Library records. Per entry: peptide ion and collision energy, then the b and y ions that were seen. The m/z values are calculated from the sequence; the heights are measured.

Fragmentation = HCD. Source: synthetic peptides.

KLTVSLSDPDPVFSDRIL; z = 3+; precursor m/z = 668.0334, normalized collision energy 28
1252.678 40 b_12
1158.615 20 y_10
1153.610 10 b_11
1061.563 30 y_9
1056.557 529 b_10
946.536 320 y_8
935.999 20 b_17^2
879.457 20 b_16^2
849.483 130 y_7
844.477 390 b_8
750.414 999 y_6
729.451 60 b_7
642.419 70 b_6
637.325 10 y_11^2
626.843 40 b_12^2
603.346 330 y_5
579.811 110 y_10^2
577.309 220 b_11^2
528.782 60 b_10^2
516.314 80 y_4
473.771 779 y_8^2
471.269 20 b_9^2
442.302 80 b_4
401.287 40 y_3
375.711 70 y_6^2
343.234 20 b_3
242.186 20 b_2
132.102 30 y_1

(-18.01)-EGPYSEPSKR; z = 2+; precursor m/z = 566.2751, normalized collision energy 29
866.437 70 y_7
703.373 519 y_6
645.251 10 b_6
616.341 380 y_5
516.209 130 b_5
510.759 20 y_9^2
487.299 999 y_4
482.248 210 y_8^2
429.177 160 b_4
390.246 40 y_3
352.190 70 y_6^2
303.214 20 y_2
266.114 350 b_3
175.119 120 y_1

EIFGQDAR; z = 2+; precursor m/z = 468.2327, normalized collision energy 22
693.331 999 y_6
546.263 759 y_5
489.242 140 y_4
390.202 10 b_3
361.183 220 y_3
347.169 929 y_6^2
246.156 140 y_2
243.134 290 b_2
175.119 20 y_1

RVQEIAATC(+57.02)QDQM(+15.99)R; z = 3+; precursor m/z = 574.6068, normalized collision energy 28
1157.573 20 b_10
1096.451 80 y_9
1029.515 100 b_9
1025.414 140 y_8
954.377 400 y_7
869.484 370 b_8
853.329 589 y_6
768.436 979 b_7
697.399 999 b_6
693.298 739 y_5
626.362 669 b_5
565.240 619 y_4
548.729 30 y_9^2
515.261 40 b_9^2
513.278 529 b_4
513.211 70 y_8^2
477.692 370 y_7^2
450.213 230 y_3
435.246 290 b_8^2
427.168 370 y_6^2
384.722 170 b_7^2
384.235 70 b_3
349.203 360 b_6^2
347.153 70 y_5^2
322.154 120 y_2
313.685 250 b_5^2
257.143 30 b_4^2
256.177 20 b_2
175.119 90 y_1

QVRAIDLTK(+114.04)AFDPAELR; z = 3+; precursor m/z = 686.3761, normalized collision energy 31
1160.606 50 y_9
918.468 420 y_8
897.515 290 b_8
847.431 420 y_7
796.468 220 b_7
785.423 20 b_13^2
736.896 50 b_12^2
700.362 240 y_6
683.383 290 b_6
679.383 20 b_11^2
631.330 40 y_10^2
605.849 50 b_10^2
585.336 999 y_5
580.807 100 y_9^2
570.330 70 b_9^2
568.357 60 b_5
488.283 20 y_4
417.246 20 y_3
398.737 10 b_7^2
384.235 20 b_3
342.195 10 b_6^2
293.171 40 y_5^2
288.203 130 y_2
228.134 20 b_2
175.119 50 y_1

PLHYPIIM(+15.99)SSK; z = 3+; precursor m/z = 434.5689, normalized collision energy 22
954.496 20 y_8
834.487 30 b_7
791.433 240 y_7
721.403 310 b_6
694.380 190 y_6
608.319 110 b_5
602.823 110 y_10^2
581.296 999 y_5
546.281 40 y_9^2
534.781 10 b_9^2
511.266 579 b_4
491.265 50 b_8^2
477.752 140 y_8^2
468.212 420 y_4
417.747 80 b_7^2
396.220 799 y_7^2
361.205 430 b_6^2
348.203 350 b_3
321.177 110 y_3
304.663 400 b_5^2
291.152 150 y_5^2
256.137 140 b_4^2
234.610 20 y_4^2
234.145 20 y_2
211.144 30 b_2
174.605 10 b_3^2
147.113 30 y_1

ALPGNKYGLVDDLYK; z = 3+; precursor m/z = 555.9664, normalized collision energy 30
1213.646 17 y_10
1085.551 216 y_9
922.488 266 y_8
865.467 50 y_7
752.383 216 y_6
741.385 999 y_13^2
692.859 316 y_12^2
664.348 83 y_11^2
653.314 250 y_5
607.327 50 y_10^2
538.287 133 y_4
423.260 117 y_3
376.695 33 y_6^2
310.176 166 y_2
282.181 17 b_3
185.128 266 b_2
147.113 183 y_1

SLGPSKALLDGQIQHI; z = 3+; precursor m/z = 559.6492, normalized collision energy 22
982.557 10 b_10
923.495 20 y_8
867.530 30 b_9
810.410 110 y_7
754.446 80 b_8
738.912 999 y_14^2
710.401 130 y_13^2
695.383 80 y_6
641.362 30 b_7
638.362 20 y_5
584.322 30 b_12^2
554.311 40 y_10^2
510.303 70 y_4
491.782 30 b_10^2
462.251 30 y_8^2
434.269 30 b_9^2
405.709 30 y_7^2
397.219 40 y_3
377.727 20 b_8^2
348.195 20 y_6^2
269.161 40 y_2
258.145 50 b_3
201.123 240 b_2

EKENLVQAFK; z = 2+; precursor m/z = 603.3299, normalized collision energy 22
1059.547 200 b_9
948.515 999 y_8
912.479 100 b_8
819.472 400 y_7
705.429 100 y_6
592.345 400 y_5
538.809 400 y_9^2
493.277 400 y_4
387.187 200 b_3
365.218 200 y_3
294.181 200 y_2
258.145 100 b_2
147.113 300 y_1